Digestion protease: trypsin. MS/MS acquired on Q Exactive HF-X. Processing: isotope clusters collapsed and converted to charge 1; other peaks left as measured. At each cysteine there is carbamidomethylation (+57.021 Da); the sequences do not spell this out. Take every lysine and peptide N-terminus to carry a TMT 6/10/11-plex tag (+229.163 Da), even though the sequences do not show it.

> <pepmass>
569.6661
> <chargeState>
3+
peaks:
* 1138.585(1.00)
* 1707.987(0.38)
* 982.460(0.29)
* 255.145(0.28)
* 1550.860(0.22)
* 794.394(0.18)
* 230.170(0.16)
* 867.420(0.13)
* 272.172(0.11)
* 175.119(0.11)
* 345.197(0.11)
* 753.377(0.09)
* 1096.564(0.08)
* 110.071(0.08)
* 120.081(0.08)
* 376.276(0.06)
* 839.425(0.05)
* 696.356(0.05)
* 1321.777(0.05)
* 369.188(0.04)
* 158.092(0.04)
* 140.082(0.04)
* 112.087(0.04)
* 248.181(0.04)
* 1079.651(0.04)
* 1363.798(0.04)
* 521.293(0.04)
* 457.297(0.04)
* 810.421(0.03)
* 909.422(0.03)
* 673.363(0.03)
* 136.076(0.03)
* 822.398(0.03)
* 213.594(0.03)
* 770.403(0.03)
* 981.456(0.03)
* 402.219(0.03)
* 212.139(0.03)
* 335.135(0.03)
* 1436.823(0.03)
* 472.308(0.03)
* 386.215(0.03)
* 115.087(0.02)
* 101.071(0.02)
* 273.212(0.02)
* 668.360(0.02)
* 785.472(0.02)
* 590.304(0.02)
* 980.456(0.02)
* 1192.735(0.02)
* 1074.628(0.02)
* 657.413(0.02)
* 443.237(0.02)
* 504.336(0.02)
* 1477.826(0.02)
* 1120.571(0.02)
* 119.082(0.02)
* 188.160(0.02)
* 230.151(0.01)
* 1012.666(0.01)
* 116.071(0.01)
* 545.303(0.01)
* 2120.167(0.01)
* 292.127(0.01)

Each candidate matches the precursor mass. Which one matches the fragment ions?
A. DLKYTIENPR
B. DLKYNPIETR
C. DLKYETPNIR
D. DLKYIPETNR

Choice A, DLKYTIENPR. Matching b and y ions: 7 for A, 2 for B, 2 for C and 2 for D.

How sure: 0.99
Labelled peaks: {"255.15": "y2-NH3", "230.17": "intact tag", "272.17": "y2", "175.12": "y1", "345.20": "b1", "1321.78": "b7", "369.19": "y3-NH3", "158.09": "y1-NH3", "112.09": "imm R-NH3", "1079.65": "b5", "136.08": "imm Y", "386.22": "y3", "1192.74": "b6"}